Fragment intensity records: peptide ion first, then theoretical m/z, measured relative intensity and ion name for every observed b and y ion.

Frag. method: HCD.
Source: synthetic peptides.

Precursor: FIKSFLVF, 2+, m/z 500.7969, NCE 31
x=166.086 y=100 (y1)
x=261.160 y=8 (b2)
x=265.155 y=16 (y2)
x=476.287 y=38 (b4)
x=623.355 y=19 (b5)
x=736.439 y=47 (b6)
x=740.434 y=11 (y6)
x=835.508 y=9 (b7)

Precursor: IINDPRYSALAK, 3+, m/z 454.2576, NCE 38
x=147.113 y=80 (y1)
x=218.150 y=59 (y2)
x=227.175 y=20 (b2)
x=331.234 y=6 (y3)
x=341.218 y=4 (b3)
x=402.271 y=2 (y4)
x=404.737 y=1 (y7^2+)
x=453.264 y=100 (y8^2+)
x=456.245 y=3 (b4)
x=489.303 y=2 (y5)
x=567.799 y=2 (y10^2+)
x=624.341 y=4 (y11^2+)
x=652.366 y=5 (y6)
x=905.520 y=14 (y8)
x=1030.532 y=5 (b9)

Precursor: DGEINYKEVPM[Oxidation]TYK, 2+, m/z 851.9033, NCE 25
x=147.113 y=13 (y1)
x=173.056 y=5 (b2)
x=302.098 y=63 (b3)
x=310.176 y=20 (y2)
x=411.224 y=6 (y3)
x=415.182 y=17 (b4)
x=529.225 y=14 (b5)
x=558.259 y=3 (y4)
x=644.816 y=36 (y10^2+)
x=655.312 y=100 (y5)
x=692.289 y=23 (b6)
x=701.358 y=58 (y11^2+)
x=754.380 y=27 (y6)
x=765.879 y=4 (y12^2+)
x=794.390 y=83 (y13^2+)
x=883.423 y=41 (y7)
x=949.426 y=24 (b8)
x=1011.518 y=44 (y8)
x=1048.495 y=68 (b9)
x=1174.581 y=28 (y9)
x=1288.624 y=34 (y10)
x=1292.583 y=5 (b11)
x=1393.630 y=5 (b12)
x=1556.694 y=4 (b13)

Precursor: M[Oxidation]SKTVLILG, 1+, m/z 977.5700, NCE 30
x=363.170 y=40 (b3)
x=464.217 y=39 (b4)
x=563.286 y=73 (b5)
x=676.370 y=100 (b6)
x=789.454 y=76 (b7)
x=902.538 y=49 (b8)

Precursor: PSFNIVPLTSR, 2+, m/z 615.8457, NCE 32
x=175.119 y=16 (y1)
x=185.092 y=24 (b2)
x=262.151 y=8 (y2)
x=287.171 y=2 (y5^2+)
x=332.160 y=7 (b3)
x=363.199 y=3 (y3)
x=446.203 y=30 (b4)
x=476.283 y=2 (y4)
x=559.287 y=21 (b5)
x=573.336 y=100 (y5)
x=658.356 y=7 (b6)
x=672.404 y=71 (y6)
x=785.488 y=23 (y7)
x=899.531 y=31 (y8)
x=969.540 y=2 (b9)
x=1046.599 y=27 (y9)
x=1133.631 y=24 (y10)

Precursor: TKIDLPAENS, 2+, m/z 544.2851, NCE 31
x=106.050 y=19 (y1)
x=220.093 y=51 (y2)
x=230.150 y=39 (b2)
x=334.703 y=14 (b6^2+)
x=343.234 y=14 (b3)
x=349.135 y=6 (y3)
x=434.742 y=12 (b8^2+)
x=458.261 y=47 (b4)
x=517.225 y=90 (y5)
x=571.345 y=100 (b5)
x=630.309 y=9 (y6)
x=668.398 y=7 (b6)
x=739.435 y=52 (b7)
x=868.477 y=74 (b8)
x=982.520 y=6 (b9)

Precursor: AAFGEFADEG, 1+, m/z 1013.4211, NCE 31
x=290.150 y=38 (b3)
x=320.109 y=24 (y3)
x=347.171 y=34 (b4)
x=476.214 y=100 (b5)
x=538.214 y=23 (y5)
x=623.282 y=27 (b6)
x=694.320 y=12 (b7)
x=809.346 y=10 (b8)

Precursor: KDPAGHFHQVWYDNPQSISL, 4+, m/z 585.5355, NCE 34
x=110.071 y=14 (imm H)
x=132.102 y=70 (y1)
x=219.134 y=100 (y2)
x=244.129 y=22 (b2)
x=303.653 y=2 (b6^2+)
x=332.218 y=2 (y3)
x=340.167 y=6 (b9^3+)
x=373.189 y=2 (b10^3+)
x=412.219 y=2 (b4)
x=435.216 y=7 (b11^3+)
x=445.717 y=8 (b8^2+)
x=469.241 y=3 (b5)
x=489.570 y=2 (b12^3+)
x=509.746 y=22 (b9^2+)
x=527.913 y=9 (b13^3+)
x=559.281 y=36 (b10^2+)
x=565.927 y=12 (b14^3+)
x=598.278 y=7 (b15^3+)
x=606.299 y=4 (b6)
x=643.308 y=1 (y16^3+)
x=652.320 y=25 (b11^2+)
x=669.975 y=2 (b17^3+)
x=733.852 y=10 (b12^2+)
x=753.368 y=3 (b7)
x=791.365 y=21 (b13^2+)
x=848.387 y=35 (b14^2+)
x=890.427 y=3 (b8)
x=896.913 y=1 (b15^2+)
x=1004.458 y=1 (b17^2+)
x=1018.485 y=2 (b9)
x=1117.554 y=4 (b10)

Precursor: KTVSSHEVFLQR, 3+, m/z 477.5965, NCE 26
x=175.119 y=6 (y1)
x=230.150 y=2 (b2)
x=282.169 y=2 (y4^2+)
x=303.178 y=7 (y2)
x=320.674 y=13 (b6^2+)
x=385.196 y=35 (b7^2+)
x=416.262 y=15 (y3)
x=434.730 y=12 (b8^2+)
x=464.754 y=13 (y7^2+)
x=503.282 y=3 (b5)
x=508.270 y=12 (y8^2+)
x=551.786 y=29 (y9^2+)
x=563.330 y=54 (y4)
x=564.806 y=2 (b10^2+)
x=601.320 y=44 (y10^2+)
x=640.341 y=9 (b6)
x=651.844 y=100 (y11^2+)
x=662.398 y=44 (y5)
x=769.384 y=4 (b7)
x=791.441 y=29 (y6)
x=868.452 y=1 (b8)
x=928.500 y=4 (y7)
x=1015.532 y=2 (y8)
x=1102.564 y=7 (y9)